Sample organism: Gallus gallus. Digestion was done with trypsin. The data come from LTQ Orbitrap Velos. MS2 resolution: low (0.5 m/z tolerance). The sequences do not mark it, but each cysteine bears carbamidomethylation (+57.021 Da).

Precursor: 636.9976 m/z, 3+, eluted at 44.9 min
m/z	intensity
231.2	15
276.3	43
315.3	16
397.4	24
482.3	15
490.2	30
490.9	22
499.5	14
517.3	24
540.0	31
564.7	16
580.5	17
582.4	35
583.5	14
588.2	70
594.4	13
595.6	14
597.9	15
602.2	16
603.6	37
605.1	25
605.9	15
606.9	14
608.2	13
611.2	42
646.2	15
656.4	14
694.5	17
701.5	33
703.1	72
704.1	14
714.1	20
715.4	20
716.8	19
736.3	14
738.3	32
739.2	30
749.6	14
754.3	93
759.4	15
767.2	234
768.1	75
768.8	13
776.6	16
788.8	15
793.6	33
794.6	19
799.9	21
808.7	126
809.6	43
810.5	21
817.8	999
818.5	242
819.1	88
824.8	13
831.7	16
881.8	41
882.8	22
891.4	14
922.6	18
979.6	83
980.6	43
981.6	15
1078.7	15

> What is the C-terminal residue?
Lysine [K].

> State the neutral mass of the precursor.
1907.971 Da, i.e. (m/z − 1.00728) × 3.

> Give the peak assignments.
y4 517.3; y6 +YL 793.6; y6²⁺ 397.4; y8 +GE 979.6; y8²⁺ 490.2; y9²⁺ +V 540.0; y11²⁺ +YY 703.1; y12²⁺ +A 738.3; y13²⁺ +G 767.2; b2 +FK 276.3; y14-H2O²⁺ 808.7; y14²⁺ or b14²⁺ 817.8; y6 iso1 794.6; y8 iso1 980.6

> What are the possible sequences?
FKTGAYYVGEYLQNKK (firm, 99%)

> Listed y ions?
y4, y6, y8, y9, y11, y12 and y13.

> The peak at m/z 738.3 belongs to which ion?
m/z 738.3 is due to y12²⁺, that is, the last 12 residues (AYYVGEYLQNKK), charge 2+.

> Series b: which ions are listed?
b2.

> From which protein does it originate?
Radial spoke head 1 homolog (RSPH1, A0A8V0Y3Q6), residues 69 to 84.